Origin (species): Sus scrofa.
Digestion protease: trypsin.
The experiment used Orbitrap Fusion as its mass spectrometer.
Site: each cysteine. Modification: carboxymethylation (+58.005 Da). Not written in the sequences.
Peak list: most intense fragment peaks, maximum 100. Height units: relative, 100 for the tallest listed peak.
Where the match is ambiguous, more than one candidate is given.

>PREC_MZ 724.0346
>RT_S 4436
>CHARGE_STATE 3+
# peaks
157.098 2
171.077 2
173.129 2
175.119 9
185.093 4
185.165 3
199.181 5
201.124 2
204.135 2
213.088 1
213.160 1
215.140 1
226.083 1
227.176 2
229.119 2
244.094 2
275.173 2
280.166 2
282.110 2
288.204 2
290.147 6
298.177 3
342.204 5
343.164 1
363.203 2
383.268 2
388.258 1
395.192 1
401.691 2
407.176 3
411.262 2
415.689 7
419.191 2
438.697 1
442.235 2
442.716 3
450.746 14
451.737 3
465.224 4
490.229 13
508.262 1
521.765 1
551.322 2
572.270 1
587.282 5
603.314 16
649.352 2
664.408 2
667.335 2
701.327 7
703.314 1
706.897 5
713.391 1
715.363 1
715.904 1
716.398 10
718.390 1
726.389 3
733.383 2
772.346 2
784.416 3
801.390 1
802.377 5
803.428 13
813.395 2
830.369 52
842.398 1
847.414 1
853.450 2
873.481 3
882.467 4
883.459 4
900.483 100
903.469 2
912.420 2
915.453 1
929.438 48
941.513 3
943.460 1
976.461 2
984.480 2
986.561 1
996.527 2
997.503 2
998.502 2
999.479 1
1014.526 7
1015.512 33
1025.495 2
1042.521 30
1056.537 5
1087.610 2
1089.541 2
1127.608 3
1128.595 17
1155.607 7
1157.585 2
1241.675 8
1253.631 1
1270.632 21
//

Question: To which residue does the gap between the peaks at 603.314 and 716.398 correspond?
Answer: Gap 113.084: leucine or isoleucine (L/I), residue mass 113.084.

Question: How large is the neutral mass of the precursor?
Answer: Mass (neutral) 2169.082 Da, computed as (m/z − 1.00728) × 3.

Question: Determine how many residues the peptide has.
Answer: Residues: 19.

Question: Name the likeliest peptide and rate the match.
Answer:
#1 ARETENEVLLDPSLIAEDR 0.99

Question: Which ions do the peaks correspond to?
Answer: y1 = 175.119, y2 = 290.147, y3 = 419.191, y4 = 490.229, y5 = 603.314, y6 = 716.398, y7 = 803.428, y8 = 900.483, y8++ = 450.746, y9 = 1015.512, y9++ = 508.262, y10 = 1128.595, y11 = 1241.675, b5 = 587.282, b6 = 701.327, b7 = 830.369, b7++ = 415.689, b8 = 929.438, b8++ = 465.224, b9 = 1042.521, b9++ = 521.765, b10 = 1155.607, b11 = 1270.632, b18++ = 998.502, y8-H2O = 882.467, y8-NH3 = 883.459, y8-NH3++ = 442.235, y9-H2O = 997.503, y13-H2O++ = 726.389, b7-NH3++ = 407.176, b9-NH3 = 1025.495, a7 = 802.377, a9 = 1014.526, a10 = 1127.608, internal PS-CO = 157.098, internal SL-CO = 173.129, internal PS = 185.093, internal VL-CO = 185.165, internal LL-CO = 199.181, internal SL = 201.124, internal DP = 213.088, internal VL = 213.160, internal EN-H2O = 226.083, internal LL = 227.176, internal EV = 229.119, internal EN = 244.094, internal PSL-H2O = 280.166, internal PSL = 298.177, internal EVL = 342.204, internal NEV = 343.164, internal PSLI = 411.262

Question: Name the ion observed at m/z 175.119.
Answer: At m/z 175.119: y1, corresponding to the last residue (R), charge 1+.

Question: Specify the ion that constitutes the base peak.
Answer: The m/z 900.483 peak is y8, meaning the last 8 residues (PSLIAEDR), charge 1+.

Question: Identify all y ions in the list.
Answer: y1, y2, y3, y4, y5, y6, y7, y8, y9, y10 and y11.

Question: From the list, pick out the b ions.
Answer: b5, b6, b7, b8, b9, b10, b11 and b18.